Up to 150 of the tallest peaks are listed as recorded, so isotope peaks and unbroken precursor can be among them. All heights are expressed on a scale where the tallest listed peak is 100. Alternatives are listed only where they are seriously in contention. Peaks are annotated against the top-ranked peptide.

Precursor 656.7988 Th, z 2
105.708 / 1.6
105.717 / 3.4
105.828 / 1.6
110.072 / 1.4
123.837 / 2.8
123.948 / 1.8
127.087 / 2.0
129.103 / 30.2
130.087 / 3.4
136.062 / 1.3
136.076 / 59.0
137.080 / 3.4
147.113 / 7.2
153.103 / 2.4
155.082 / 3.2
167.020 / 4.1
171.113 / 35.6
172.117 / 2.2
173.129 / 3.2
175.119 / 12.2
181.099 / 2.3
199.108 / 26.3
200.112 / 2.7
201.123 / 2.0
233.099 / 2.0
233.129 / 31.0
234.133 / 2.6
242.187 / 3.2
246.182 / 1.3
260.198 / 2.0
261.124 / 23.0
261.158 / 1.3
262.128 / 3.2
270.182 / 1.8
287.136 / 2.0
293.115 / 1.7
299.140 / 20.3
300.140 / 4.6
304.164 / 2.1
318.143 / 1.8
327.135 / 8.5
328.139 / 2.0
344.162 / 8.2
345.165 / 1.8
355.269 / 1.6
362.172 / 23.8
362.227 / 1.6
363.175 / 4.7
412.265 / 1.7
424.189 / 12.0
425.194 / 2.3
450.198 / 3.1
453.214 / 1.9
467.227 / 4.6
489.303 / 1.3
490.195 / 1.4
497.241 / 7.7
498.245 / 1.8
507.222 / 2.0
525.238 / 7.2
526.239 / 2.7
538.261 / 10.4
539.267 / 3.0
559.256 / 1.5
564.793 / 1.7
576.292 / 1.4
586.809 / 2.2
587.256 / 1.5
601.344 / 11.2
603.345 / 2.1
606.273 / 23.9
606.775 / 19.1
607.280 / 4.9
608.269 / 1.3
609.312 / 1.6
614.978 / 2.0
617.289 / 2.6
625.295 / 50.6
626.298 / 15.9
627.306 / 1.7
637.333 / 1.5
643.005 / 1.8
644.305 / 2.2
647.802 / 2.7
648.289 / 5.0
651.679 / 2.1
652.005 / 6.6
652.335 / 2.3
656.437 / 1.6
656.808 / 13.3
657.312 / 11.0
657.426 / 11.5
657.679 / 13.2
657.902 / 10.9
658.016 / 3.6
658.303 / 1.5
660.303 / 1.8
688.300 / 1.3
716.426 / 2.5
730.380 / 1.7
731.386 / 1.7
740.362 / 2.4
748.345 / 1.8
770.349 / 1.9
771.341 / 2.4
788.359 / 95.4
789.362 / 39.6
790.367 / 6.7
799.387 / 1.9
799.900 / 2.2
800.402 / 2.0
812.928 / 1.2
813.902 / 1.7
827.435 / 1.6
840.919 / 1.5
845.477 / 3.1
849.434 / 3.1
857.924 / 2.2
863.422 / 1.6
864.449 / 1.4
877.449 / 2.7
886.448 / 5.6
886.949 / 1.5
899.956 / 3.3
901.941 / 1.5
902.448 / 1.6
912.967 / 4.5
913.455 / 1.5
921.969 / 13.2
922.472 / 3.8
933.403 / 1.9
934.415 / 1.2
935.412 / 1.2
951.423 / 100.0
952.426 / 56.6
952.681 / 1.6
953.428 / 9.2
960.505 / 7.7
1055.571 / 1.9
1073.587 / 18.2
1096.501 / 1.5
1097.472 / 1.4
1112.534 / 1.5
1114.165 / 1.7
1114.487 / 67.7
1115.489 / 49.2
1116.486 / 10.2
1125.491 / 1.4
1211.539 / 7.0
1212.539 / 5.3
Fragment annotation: 175.119 -> y(1) | 304.164 -> y(2) | 467.227 -> y(3) | 538.261 -> y(4) | 625.295 -> y(5) | 788.359 -> y(6) | 951.423 -> y(7) | 1114.487 -> y(8) | 1211.539 -> y(9) | 606.273 -> y(9)^2 | 199.108 -> b(2) | 362.172 -> b(3) | 525.238 -> b(4) | 688.300 -> b(5) | 287.136 -> y(2)-NH3 | 450.198 -> y(3)-NH3 | 608.269 -> y(5)-NH3 | 770.349 -> y(6)-H2O | 181.099 -> b(2)-H2O | 344.162 -> b(3)-H2O | 507.222 -> b(4)-H2O | 171.113 -> a(2) | 497.241 -> a(4) | 660.303 -> a(5) | 648.289 -> parent-NH3^2 | 233.129 -> internal-PY-CO | 261.124 -> internal-PY | 293.115 -> internal-YE | 299.140 -> internal-YY-CO | 327.135 -> internal-YY | 424.189 -> internal-PYY | 490.195 -> internal-YYY | 136.076 -> Y immonium | 137.080 -> Y immonium iso1 | 172.117 -> a(2) iso1 | 200.112 -> b(2) iso1 | 234.133 -> internal-PY-CO iso1 | 262.128 -> internal-PY iso1 | 300.140 -> internal-YY-CO iso1 | 328.139 -> internal-YY iso1 | 345.165 -> b(3)-H2O iso1 | 363.175 -> b(3) iso1 | 425.194 -> internal-PYY iso1 | 498.245 -> a(4) iso1 | 526.239 -> b(4) iso1 | 539.267 -> y(4) iso1 | 606.775 -> y(9)^2 iso1 | 607.280 -> y(9)^2 iso2 | 626.298 -> y(5) iso1 | 627.306 -> y(5) iso2 | 789.362 -> y(6) iso1 | 790.367 -> y(6) iso2 | 952.426 -> y(7) iso1 | 953.428 -> y(7) iso2 | 1115.489 -> y(8) iso1 | 1116.486 -> y(8) iso2 | 1212.539 -> y(9) iso1
Assignment: TPYYYSAYER, probability 99%
Mods: none | Theoretical neutral mass: 1311.5772 Da | Bonds covered: 9 of 9 | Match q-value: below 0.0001 | Order not shown by the fragments: none

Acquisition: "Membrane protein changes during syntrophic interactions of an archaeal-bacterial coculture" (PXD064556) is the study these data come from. Species in the dataset: Nitratidesulfovibrio vulgaris str. Hildenborough and Methanococcus maripaludis S2. Conditions of this sample: treatment: monoculture; material: whole cells; medium: CCMA medium, anaerobic, 37 °C; time: stationary phase. Digestion: trypsin. Measured on Orbitrap Exploris 480 (HCD).